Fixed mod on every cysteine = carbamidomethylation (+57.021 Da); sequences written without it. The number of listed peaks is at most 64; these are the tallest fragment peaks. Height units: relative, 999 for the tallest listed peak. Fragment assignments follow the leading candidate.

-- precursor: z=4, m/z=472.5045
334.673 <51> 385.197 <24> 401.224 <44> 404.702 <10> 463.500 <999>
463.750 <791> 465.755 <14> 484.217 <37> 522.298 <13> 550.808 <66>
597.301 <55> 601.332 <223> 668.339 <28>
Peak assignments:
y8^2 465.755
y9^2 522.298
y10^2 550.808
y11^2 601.332
y11^3 401.224
b4-H2O 484.217
b5-H2O 597.301
b6-H2O 668.339
b6-H2O^2 334.673
b7-H2O^2 385.197
Possible identities: {"EDTRLATGLDGVRIENK": "90%"}
Modifications: none | Chemical formula: C78H135N25O29 | Calculated monoisotopic mass: 1885.9858 Da | Precursor error: +1.7 ppm | Explained intensity: 24% | Cleavages seen: 4 of 16 | Source protein: Opioid binding protein/cell adhesion molecule-like (Opcml, G5E8G3) | Protein positions: 259-275 | Species: Mus musculus | Measured neutral mass: 1885.989 Da

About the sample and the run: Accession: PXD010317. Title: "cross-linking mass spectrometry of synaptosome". Sample organism: Mus musculus. Conditions of this sample: run type: fraction series; strain: C57BL/6; material: cerebellum; extract: synaptosome fraction; treatment: DSSO cross-linking; fraction: SCX fraction 18. Peptides were generated by digestion with trypsin. Fragmentation by CID; spectra measured on LTQ Orbitrap Elite.